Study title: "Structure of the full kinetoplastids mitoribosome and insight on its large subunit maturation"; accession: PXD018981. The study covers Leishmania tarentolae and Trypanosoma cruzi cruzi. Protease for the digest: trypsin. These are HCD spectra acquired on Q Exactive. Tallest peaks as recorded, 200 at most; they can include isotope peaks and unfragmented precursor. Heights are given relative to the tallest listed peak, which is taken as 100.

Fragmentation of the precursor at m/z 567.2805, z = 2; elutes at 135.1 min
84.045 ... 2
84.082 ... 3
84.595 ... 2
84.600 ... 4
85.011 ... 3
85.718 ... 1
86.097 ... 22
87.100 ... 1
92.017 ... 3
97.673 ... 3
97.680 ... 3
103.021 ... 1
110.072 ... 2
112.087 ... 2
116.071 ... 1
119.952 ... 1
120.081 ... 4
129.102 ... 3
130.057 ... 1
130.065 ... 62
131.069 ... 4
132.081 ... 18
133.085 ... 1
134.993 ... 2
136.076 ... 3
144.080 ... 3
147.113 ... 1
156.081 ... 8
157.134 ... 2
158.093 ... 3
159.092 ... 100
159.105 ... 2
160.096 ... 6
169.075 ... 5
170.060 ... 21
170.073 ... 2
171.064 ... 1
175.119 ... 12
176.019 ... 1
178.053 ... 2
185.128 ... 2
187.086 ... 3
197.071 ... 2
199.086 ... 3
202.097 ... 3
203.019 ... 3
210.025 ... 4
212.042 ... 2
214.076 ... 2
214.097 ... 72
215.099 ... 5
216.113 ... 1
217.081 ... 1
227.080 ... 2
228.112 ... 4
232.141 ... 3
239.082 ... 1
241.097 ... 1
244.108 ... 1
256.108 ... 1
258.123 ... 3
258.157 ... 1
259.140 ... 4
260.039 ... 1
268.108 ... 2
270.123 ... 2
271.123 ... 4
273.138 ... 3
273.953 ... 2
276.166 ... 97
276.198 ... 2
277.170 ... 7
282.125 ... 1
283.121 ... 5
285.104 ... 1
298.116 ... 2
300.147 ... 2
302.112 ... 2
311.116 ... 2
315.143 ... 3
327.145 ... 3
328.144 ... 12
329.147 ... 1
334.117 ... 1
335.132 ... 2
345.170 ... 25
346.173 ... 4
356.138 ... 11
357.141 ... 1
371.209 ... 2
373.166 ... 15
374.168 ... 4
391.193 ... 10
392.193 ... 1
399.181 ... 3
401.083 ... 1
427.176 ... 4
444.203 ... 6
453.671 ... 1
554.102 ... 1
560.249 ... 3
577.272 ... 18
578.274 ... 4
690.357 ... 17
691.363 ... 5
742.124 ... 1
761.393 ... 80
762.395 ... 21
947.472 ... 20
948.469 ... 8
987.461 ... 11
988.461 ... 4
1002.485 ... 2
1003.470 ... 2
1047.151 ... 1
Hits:
  WWALWDTR (confidence 0.99)
Chemical formula: C56H72N14O12
Calculated mass: 1132.5454 Da
Matched intensity: 57%
Bonds covered: 7 of 7
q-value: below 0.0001
Protein's organism: Leishmania tarentolae
Fragment matches: y1 +R at 175.12, y2 +T at 276.17, y3 +D at 391.19, y4 +W at 577.27, y5 +L at 690.36, y6 +A at 761.39, y7 +W at 947.47, b2 +WW at 373.17, b3 +A at 444.20, y1-NH3 at 158.09, y2-H2O at 258.16, y2-NH3 at 259.14, y4-NH3 at 560.25, a2 at 345.17, int. AL-CO at 157.13, int. AL at 185.13, int. DT at 217.08, int. WA at 258.12, int. WD at 302.11, int. WAL at 371.21, L/I immonium at 86.10, R-NH3 immonium at 112.09, W immonium at 159.09, L/I immonium 13C at 87.10, W immonium 13C at 160.10, y2 13C at 277.17, a2 13C at 346.17, b2 13C at 374.17, y3 13C at 392.19, y4 13C at 578.27, y5 13C at 691.36, y6 13C at 762.40, y7 13C at 948.47